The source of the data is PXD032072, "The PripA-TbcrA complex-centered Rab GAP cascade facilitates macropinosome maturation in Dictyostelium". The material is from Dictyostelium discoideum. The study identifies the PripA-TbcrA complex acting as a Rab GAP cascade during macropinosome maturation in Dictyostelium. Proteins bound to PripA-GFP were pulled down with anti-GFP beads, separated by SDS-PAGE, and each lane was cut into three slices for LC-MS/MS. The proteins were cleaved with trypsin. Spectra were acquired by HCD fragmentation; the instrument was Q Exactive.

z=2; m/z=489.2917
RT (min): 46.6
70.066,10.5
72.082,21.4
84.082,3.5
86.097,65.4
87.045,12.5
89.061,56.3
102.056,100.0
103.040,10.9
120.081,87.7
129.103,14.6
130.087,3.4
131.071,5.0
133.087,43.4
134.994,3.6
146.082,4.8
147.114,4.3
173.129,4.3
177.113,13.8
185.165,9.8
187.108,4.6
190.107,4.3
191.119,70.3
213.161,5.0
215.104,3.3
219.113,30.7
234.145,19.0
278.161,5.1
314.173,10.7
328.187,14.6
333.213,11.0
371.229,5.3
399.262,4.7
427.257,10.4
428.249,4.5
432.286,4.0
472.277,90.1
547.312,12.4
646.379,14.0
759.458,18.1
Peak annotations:
  72.082 V immonium
  84.082 K-NH3 immonium
  86.097 L/I immonium
  120.081 F immonium
  129.103 y1-H2O
  130.087 y1-NH3
  147.114 y1
  185.165 internal LV-CO
  187.108 internal VS
  191.119 a2
  213.161 internal LV
  215.104 internal VD
  219.113 b2
  234.145 y2
  314.173 internal VDV
  328.187 internal LVD
  333.213 y3
  371.229 y7-H2O 2+
  427.257 internal LVDV
  432.286 y4
  547.312 y5
  646.379 y6
  759.458 y7
Candidates, best first:
#1 AFLVDVVSK - 0.99
Bonds covered: 7 of 8
Protein match: Ras-related GTP-binding protein (ragC, Q54PK6)
Residues: 235-243